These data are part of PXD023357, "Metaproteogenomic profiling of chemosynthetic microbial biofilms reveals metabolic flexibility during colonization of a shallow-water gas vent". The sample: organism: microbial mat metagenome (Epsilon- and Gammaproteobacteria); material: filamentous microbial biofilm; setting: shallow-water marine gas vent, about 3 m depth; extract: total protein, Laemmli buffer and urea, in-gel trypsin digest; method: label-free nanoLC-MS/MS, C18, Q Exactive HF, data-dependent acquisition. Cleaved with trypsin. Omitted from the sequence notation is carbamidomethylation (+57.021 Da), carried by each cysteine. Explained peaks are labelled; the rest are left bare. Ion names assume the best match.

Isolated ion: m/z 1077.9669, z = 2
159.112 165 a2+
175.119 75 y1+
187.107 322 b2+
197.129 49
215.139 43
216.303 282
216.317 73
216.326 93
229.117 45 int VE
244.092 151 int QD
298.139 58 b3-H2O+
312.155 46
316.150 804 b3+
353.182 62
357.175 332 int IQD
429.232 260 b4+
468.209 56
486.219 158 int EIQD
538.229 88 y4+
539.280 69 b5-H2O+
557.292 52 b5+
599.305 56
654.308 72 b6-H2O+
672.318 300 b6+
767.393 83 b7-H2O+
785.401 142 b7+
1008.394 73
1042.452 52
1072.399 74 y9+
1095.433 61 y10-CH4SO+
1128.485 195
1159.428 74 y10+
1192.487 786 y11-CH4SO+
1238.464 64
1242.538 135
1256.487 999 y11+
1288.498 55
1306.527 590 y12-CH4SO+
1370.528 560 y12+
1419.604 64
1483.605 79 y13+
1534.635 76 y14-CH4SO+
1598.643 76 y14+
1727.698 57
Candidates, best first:
1) SVEIQDINPSGSM(ox)QDSM(ox)ER (99%)
PTMs: oxidation on M13 and oxidation on M17; Chemical formula: C84H139N25O37S2; Calculated monoisotopic mass: 2153.9205 Da; Error: -0.6 ppm; Explained intensity: 82%; Backbone bonds with an ion: 11 of 18; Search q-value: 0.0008